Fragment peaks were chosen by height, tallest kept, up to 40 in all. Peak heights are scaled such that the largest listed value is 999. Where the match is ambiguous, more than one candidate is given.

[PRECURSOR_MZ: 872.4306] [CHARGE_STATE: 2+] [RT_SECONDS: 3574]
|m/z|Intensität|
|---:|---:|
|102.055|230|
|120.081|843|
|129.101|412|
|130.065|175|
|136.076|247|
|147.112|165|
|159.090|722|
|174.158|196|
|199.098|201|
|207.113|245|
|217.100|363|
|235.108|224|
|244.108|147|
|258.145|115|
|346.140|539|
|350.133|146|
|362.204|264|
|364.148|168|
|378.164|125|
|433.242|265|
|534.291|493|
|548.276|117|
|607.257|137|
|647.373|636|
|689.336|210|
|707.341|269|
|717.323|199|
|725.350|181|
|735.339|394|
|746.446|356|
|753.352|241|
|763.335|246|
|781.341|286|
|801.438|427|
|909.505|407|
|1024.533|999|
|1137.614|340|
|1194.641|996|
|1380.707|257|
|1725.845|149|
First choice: FSEWGIDYVLTASQK
How sure: 0.99
Molecular formula: C81H118N18O25 | Calculated mass: 1742.8516 Da | Error: -2.8 ppm | Bonds covered: 12 of 14 | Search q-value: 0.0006 | Order taken from the database: F1-S2, S13-Q14
Fragment annotation: 102.055 = E immonium, 120.081 = F immonium, 136.076 = Y immonium, 147.112 = y1, 159.090 = W immonium, 207.113 = a2, 217.100 = b2-H2O, 235.108 = b2, 244.108 = int WG, 258.145 = y2-NH3, 346.140 = b3-H2O, 362.204 = y3, 364.148 = b3, 378.164 = int DYV, 433.242 = y4, 534.291 = y5, 607.257 = b5, 647.373 = y6, 746.446 = y7, 909.505 = y8, 1024.533 = y9, 1137.614 = y10, 1194.641 = y11, 1380.707 = y12

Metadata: Proteolysis: trypsin.